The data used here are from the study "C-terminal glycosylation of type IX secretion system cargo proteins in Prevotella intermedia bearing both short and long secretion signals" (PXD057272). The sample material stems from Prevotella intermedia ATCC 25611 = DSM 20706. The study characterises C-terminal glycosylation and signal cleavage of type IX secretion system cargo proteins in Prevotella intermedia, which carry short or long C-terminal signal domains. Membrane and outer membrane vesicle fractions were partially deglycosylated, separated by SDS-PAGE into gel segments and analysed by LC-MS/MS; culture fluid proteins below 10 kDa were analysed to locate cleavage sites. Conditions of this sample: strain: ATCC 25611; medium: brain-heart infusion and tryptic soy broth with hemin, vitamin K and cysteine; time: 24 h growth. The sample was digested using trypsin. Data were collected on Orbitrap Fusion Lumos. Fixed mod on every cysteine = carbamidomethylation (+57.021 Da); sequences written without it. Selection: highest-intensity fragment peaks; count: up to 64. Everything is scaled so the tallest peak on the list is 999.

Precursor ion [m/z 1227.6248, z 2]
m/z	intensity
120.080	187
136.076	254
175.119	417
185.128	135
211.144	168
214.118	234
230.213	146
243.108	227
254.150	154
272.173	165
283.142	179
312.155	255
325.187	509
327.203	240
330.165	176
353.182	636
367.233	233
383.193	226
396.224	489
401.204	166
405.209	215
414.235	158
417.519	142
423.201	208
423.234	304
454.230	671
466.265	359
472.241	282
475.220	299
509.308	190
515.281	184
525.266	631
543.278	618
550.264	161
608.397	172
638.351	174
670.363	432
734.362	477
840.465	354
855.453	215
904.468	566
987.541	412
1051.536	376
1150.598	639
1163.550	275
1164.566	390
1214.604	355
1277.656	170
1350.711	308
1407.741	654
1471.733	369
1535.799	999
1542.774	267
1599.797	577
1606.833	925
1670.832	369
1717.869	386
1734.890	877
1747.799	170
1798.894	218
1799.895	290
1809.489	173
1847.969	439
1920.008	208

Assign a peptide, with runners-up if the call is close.
ESLAAAIQAGAGSIYFGIGQLNM(ox)R - 0.99

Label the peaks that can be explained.
y1 175.119, y6 734.362, y8 904.468, y9 1051.536, y10 1214.604, y13 1471.733, y14 1542.774, y15 1599.797, y16 1670.832, y17 1798.894, b3 330.165, b4 401.204, b5 472.241, b6 543.278, b9 855.453, y6-CH4SO 670.363, y8-CH4SO 840.465, y9-CH4SO 987.541, y10-CH4SO 1150.598, y12-CH4SO 1350.711, y13-CH4SO 1407.741, y15-CH4SO 1535.799, y16-CH4SO 1606.833, y17-CH4SO 1734.890, y18-CH4SO 1847.969, b3-H2O 312.155, b4-H2O 383.193, b5-H2O 454.230, b6-H2O 525.266, b7-H2O 638.351, a6 515.281, int(AAA) 214.118, int(LAAA) 327.203, Imm-F 120.080, Imm-Y 136.076, y17+i 1799.895

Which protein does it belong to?
Collagenase-like protease (CTM46_01955, A0A2D3LIF6), residues 16 to 39 (shared; other genes: 9).

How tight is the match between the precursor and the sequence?
Error -0.9 ppm vs. calculated m/z 1227.6259.

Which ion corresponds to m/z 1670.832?
The ion y16 gives the peak at m/z 1670.832; it corresponds to the last 16 residues (AGAGSIYFGIGQLNMR), charge 1+.